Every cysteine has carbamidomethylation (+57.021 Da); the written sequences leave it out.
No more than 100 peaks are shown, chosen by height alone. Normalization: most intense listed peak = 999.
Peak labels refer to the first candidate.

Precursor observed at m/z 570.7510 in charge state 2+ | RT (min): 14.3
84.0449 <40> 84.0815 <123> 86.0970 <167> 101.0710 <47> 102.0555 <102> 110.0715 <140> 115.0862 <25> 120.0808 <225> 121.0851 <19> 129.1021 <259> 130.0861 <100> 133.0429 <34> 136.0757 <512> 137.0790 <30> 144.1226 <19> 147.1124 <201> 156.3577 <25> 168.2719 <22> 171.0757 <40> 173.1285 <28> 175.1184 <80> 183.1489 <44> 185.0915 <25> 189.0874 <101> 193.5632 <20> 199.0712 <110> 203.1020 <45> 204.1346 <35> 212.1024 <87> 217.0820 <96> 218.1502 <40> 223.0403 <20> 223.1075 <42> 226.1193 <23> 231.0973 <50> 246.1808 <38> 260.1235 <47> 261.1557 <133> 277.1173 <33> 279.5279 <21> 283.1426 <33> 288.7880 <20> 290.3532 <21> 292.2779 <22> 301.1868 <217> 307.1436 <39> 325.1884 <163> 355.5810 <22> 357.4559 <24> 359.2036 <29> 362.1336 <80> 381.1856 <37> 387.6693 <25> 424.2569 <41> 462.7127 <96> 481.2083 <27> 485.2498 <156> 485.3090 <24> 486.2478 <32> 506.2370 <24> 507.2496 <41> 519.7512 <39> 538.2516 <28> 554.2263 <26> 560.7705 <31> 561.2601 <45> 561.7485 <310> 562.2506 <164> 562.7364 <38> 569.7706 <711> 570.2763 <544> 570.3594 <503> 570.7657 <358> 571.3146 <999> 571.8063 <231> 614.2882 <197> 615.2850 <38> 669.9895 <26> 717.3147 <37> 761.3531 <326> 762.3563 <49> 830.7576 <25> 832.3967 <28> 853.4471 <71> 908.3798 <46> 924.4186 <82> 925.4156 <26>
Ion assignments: {"147.1124": "y1 +K", "261.1557": "y2 +N", "485.2498": "y4 +SH", "614.2882": "y5 +E", "761.3531": "y6 +F", "381.1856": "y6^2+", "924.4186": "y7 +Y", "462.7127": "y7^2+", "506.2370": "y8^2+ +S", "217.0820": "b2 +ES", "129.1021": "y1-H2O", "130.0861": "y1-NH3", "199.0712": "b2-H2O", "362.1336": "b3-H2O", "102.0555": "a1", "189.0874": "a2", "561.7485": "parent-H2O^2+", "277.1173": "FE internal", "84.0449": "Imm-E-H2O", "84.0815": "Imm-K-NH3", "110.0715": "Imm-H", "120.0808": "Imm-F", "136.0757": "Imm-Y", "121.0851": "Imm-F M+1", "137.0790": "Imm-Y M+1", "562.2506": "parent-H2O^2+ M+1", "762.3563": "y6 M+1", "925.4156": "y7 M+1"}
Match: ESYFESHNK (confidence 99%)
Mods: none
Molecular formula: C50H69N13O18
Precursor mass error: -0.8 ppm
Explained intensity: 40%
Bonds covered: 7 of 8
Protein match: Peregrin (BRPF1, P55201)
Protein positions: 255-263
Measured neutral mass: 1139.487 Da
Residues whose order the peaks leave open: S6-H7

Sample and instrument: Organism of origin: Homo sapiens. The sample: strain: U2OS; treatment: hydroxyurea; time: 24 h; extract: His10-SUMO-2 conjugate purification (denaturing). Cleavage enzyme: trypsin. Fragmentation mode: HCD.